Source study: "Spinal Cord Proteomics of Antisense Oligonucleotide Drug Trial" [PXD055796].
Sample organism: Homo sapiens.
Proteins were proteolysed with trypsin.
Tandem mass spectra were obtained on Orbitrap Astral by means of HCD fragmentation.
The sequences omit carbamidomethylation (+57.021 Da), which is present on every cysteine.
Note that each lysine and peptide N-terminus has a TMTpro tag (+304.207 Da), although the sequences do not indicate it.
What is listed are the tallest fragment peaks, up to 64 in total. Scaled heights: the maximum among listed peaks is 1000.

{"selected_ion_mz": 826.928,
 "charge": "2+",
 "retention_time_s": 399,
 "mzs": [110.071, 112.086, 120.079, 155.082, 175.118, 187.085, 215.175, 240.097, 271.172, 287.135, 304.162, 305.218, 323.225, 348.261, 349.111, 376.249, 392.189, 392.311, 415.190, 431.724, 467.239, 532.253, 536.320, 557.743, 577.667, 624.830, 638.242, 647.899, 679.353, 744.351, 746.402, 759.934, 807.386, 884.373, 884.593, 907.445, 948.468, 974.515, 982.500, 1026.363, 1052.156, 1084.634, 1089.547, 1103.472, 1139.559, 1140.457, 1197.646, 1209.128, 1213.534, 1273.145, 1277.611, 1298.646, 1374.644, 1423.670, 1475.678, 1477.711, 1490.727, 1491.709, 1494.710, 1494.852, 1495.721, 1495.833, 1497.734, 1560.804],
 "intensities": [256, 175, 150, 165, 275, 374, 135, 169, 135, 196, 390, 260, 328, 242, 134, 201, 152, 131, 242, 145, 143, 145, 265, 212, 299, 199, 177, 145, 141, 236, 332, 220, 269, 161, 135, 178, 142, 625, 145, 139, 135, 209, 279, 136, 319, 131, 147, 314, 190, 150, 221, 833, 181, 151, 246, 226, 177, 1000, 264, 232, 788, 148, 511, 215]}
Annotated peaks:
175.118: y1 +R
304.162: y2 +E
746.402: y6
974.515: y8 +VE
1089.547: y9 +D
1277.611: y11 +GM
376.249: b1 +A
679.353: b4 +GMD
907.445: b6 +VE
287.135: y2-NH3
415.190: y3-H2O
348.261: a1
536.320: a3
112.086: imm(R-NH3)
Suggested sequence: AGMDVELTVEER (99%)
Molecular formula: C63[13C]7H118N16[15N]2O25S
Intensity explained: 24%
Bond coverage: 6 of 11
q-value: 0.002
Protein match: 14-3-3 protein epsilon (YWHAE, P62258)
Order not fixed by the main ion series: G2-M3, V5-E6, L7-E10